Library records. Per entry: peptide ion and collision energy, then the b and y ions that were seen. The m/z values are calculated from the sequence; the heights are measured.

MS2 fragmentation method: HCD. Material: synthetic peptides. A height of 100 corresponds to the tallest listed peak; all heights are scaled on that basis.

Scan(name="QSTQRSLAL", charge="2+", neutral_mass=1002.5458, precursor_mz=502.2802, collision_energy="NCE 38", mz_values=[132.1019,203.1390,216.0979,317.1456,344.2110,344.6723,401.2143,436.7329,559.3562,601.3052,687.4148,788.4625,801.4213,872.4584,875.4945], intensity_values=[100,60,14,9,4,4,4,46,25,6,30,87,11,11,58], label=["y1","y2","b2","b3","y6^2","b6^2","b7^2","b8^2","y5","b5","y6","y7","b7","b8","y8"])

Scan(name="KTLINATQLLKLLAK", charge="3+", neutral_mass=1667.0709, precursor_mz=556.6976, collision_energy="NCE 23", mz_values=[147.1128,218.1499,230.1499,321.2027,331.2340,343.2522,371.7265,399.7942,435.7558,444.3181,456.3181,463.8235,492.2979,548.8398,549.8659,572.4130,606.8873,612.8873,641.3981,663.4294,669.4294,685.4971,719.9714,725.9714,742.4457,761.4900,770.4952,798.5811,926.6397,1096.6725], intensity_values=[11,6,7,2,2,3,3,2,4,4,5,3,5,2,2,9,15,2,4,14,3,9,33,7,2,19,100,6,3,2], label=["y1","y2","b2","b6^2","y3","y6^2","b7^2","y7^2","b8^2","y4","b4","y8^2","b9^2","b10^2","y10^2","y5","y11^2","b11^2","b6","y12^2","b12^2","y6","y13^2","b13^2","b7","b14^2","y14^2","y7","y8","b10"])

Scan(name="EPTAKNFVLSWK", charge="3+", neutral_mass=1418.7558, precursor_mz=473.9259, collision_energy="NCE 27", mz_values=[147.1128,267.1577,316.6920,333.1921,420.2242,511.2951,533.3082,546.8137,597.3375,632.3766,645.8639,779.4450,893.4880], intensity_values=[6,6,1,15,29,4,100,4,8,15,1,2,2], label=["y1","y4^2","y5^2","y2","y3","y8^2","y4","y9^2","y10^2","y5","y11^2","y6","y7"])